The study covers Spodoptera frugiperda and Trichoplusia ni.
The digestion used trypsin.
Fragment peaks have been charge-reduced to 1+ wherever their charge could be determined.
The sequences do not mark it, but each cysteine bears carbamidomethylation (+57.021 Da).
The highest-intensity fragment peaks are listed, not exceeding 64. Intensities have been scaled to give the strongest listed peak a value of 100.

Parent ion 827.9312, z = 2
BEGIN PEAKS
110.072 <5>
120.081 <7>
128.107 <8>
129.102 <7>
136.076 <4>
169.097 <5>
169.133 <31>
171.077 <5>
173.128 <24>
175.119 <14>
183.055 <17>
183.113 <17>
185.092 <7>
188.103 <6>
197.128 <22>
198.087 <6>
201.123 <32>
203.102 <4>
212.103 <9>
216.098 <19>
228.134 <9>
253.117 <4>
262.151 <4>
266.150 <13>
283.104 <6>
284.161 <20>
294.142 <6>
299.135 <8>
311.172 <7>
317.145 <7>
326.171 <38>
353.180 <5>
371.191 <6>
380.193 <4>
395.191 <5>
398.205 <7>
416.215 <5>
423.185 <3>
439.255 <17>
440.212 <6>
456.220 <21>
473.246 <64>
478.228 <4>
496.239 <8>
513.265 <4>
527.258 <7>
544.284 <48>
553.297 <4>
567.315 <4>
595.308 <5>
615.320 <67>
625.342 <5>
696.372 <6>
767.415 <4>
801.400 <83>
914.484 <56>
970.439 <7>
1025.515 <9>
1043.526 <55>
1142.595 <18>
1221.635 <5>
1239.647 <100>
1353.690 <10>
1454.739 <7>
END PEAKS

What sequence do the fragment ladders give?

The neutral mass of the precursor (m/z 827.9312, 2+) is 1653.848 Da.

The y series goes from the C-terminus, and its starting value is water plus a proton (19.018):
y1 175.119: +156.101 = R
y2 262.151: +87.032 = S
y4 473.246: +211.095 = perhaps N + P (order unknown)
y5 544.284: +71.038 = A
y6 615.320: +71.036 = A
y7 801.400: +186.080 = W
y8 914.484: +113.084 = L/I
y9 1043.526: +129.042 = E
y10 1142.595: +99.069 = V
y11 1239.647: +97.052 = P
y12 1353.690: +114.043 = N
y13 1454.739: +101.049 = T
Last y -> MH+ (whole peptide): 200.12 = perhaps L/I + S, or T + V (order unknown)

b series, reading in from the N-terminus, initial value a proton (1.007):
b2 201.123: +200.116 = perhaps L/I + S, or T + V (order unknown)
b4 416.215: +215.092 = perhaps N + T, or Q + S (order unknown)
b5 513.265: +97.050 = P

The steps fix <200.116>TNPVELWAA<211.095>SR, where a mass stands for residues that they leave open. L is written for L/I.

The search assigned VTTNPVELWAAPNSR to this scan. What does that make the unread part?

- VT: calculated 200.116, observed 200.116
- PN: calculated 211.096, observed 211.095
The whole peptide comes to 1653.847 Da, against 1653.848 measured.

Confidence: firm, 99%
Fragment ions:
int. AP	169.10
int. PV-CO	169.13
a2	173.13
y1	175.12
b2-H2O	183.11
int. TT-H2O	185.09
int. TN-CO	188.10
int. PV	197.13
int. TN-H2O	198.09
b2	201.12
int. TT	203.10
int. NP	212.10
int. TN	216.10
y2	262.15
b3-H2O	284.16
int. PNS	299.14
int. NPV	311.17
int. TTN	317.15
int. PVE	326.17
b4-H2O	398.21
b4	416.22
int. PVEL	439.26
int. NPVE	440.21
y4-NH3	456.22
y4	473.25
b5-NH3	496.24
b5	513.27
y5-NH3	527.26
y5	544.28
b6-NH3	595.31
y6	615.32
int. PVELWA	696.37
y7	801.40
y8	914.48
y9-H2O	1025.52
y9	1043.53
y10	1142.60
y11-H2O	1221.64
y11	1239.65
y12	1353.69
y13	1454.74